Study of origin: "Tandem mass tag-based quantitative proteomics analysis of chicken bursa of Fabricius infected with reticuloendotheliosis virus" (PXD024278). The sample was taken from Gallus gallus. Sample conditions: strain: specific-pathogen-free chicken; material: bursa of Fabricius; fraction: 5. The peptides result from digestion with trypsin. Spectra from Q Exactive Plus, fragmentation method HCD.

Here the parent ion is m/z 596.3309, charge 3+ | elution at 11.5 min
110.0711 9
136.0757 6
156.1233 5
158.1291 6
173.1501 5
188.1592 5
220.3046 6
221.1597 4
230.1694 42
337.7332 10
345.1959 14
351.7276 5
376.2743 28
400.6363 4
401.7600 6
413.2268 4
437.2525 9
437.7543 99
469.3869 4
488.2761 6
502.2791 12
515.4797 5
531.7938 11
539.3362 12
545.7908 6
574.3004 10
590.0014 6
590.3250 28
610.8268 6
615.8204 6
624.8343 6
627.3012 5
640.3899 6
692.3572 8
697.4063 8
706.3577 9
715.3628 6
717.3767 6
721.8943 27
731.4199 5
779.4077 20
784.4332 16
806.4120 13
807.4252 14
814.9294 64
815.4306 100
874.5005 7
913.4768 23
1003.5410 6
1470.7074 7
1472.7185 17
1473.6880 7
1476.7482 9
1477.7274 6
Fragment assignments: 376.2743 y1 | 539.3362 y2 | 640.3899 y3 | 697.4063 y4 | 784.4332 y5 | 913.4768 y6 | 721.8943 y9^2+ | 345.1959 b1 | 351.7276 b2^2+ | 874.5005 b4 | 437.7543 b4^2+ | 1003.5410 b5 | 502.2791 b5^2+ | 545.7908 b6^2+ | 574.3004 b7^2+ | 706.3577 b9^2+ | 615.8204 b8-H2O^2+ | 590.3250 prec-H2O^3+ | 136.0757 immonium Y | 230.1694 whole tag
Sequences that fit:
1. (tmt)-DK(tmt)GDESGTYK(tmt) (99%)
Modifications: a TMT 6/10/11-plex tag on the N-terminus, a TMT 6/10/11-plex tag on K2 and a TMT 6/10/11-plex tag on K10 | Precursor error: -0.5 ppm | Explained intensity: 48% | Bond coverage: 8 of 9 | Source protein: CR032 protein (C18orf32, A0A8V0YA13) | Location: 167-176 | Measured neutral mass: 1785.971 Da